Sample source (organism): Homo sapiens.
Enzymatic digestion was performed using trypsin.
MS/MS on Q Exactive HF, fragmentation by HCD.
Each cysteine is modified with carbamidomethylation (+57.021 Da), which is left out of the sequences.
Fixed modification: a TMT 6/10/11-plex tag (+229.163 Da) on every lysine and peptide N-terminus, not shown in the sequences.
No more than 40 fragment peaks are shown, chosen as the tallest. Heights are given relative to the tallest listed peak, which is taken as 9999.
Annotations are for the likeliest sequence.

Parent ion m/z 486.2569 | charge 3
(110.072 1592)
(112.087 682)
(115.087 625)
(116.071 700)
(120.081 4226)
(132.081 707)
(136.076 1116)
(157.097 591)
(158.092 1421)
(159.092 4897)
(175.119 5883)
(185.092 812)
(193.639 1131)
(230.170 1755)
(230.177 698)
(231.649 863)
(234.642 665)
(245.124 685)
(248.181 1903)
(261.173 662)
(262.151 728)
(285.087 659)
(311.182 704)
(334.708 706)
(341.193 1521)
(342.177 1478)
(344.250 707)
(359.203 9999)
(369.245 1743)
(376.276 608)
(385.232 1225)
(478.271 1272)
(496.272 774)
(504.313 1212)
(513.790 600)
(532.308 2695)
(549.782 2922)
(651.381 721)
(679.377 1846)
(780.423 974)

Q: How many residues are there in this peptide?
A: It has 9 residues.

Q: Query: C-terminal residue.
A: Arginine (R).

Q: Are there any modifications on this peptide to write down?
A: No reportable modification.

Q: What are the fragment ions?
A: 175.12: y1 +R, 262.15: y2 +S, 359.20: y3 +P, 193.64: b1++ +R, 549.78: b6++, 158.09: y1-NH3, 245.12: y2-NH3, 341.19: y3-H2O, 342.18: y3-NH3, 532.31: b2-NH3, 679.38: b3-NH3, 780.42: b4-NH3, 157.10: int. PS-CO, 185.09: int. PS, 112.09: immonium R-NH3, 120.08: immonium F, 136.08: immonium Y, 159.09: immonium W, 230.17: intact tag

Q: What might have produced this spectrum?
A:
1) RYFTWDPSR: near certain